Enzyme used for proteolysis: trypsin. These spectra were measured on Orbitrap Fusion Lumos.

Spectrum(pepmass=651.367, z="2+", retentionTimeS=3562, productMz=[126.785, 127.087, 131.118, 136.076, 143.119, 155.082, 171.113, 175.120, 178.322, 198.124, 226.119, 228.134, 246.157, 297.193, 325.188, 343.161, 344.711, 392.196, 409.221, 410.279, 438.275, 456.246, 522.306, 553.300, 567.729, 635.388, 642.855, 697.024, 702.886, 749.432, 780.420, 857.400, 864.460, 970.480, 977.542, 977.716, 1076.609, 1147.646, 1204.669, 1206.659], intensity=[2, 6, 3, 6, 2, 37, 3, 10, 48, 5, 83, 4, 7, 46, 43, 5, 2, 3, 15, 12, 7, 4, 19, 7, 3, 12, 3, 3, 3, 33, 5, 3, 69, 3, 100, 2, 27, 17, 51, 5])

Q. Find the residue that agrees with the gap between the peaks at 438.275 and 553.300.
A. The residue mass of aspartate (D) is 115.027, which matches the gap of 115.025.

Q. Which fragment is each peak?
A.
  977.542 y8
  226.119 b3
  864.460 y7
  1204.669 y11
  297.193 a4
  325.188 b4
  155.082 b2
  749.432 y6
  1076.609 y9
  522.306 y4
  1147.646 y10
  409.221 y3
  410.279 a5
  635.388 y5
  175.120 y1
  438.275 b5
  553.300 b6
  246.157 y2
  127.087 a2
  136.076 imm(Y)
  198.124 a3
  343.161 LDN internal
  780.420 b8
  456.246 LDNI internal
  228.134 NI internal
  642.855 precursor-17^2+
  392.196 y3-17
  171.113 AV internal
  143.119 AV-28 internal

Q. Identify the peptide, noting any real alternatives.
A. PGAVLDNIIYAR
Probability correct: 0.99

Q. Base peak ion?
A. At m/z 977.542 the ion is y8, which denotes the last 8 residues (LDNIIYAR), charge 1+.

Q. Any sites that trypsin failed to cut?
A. None.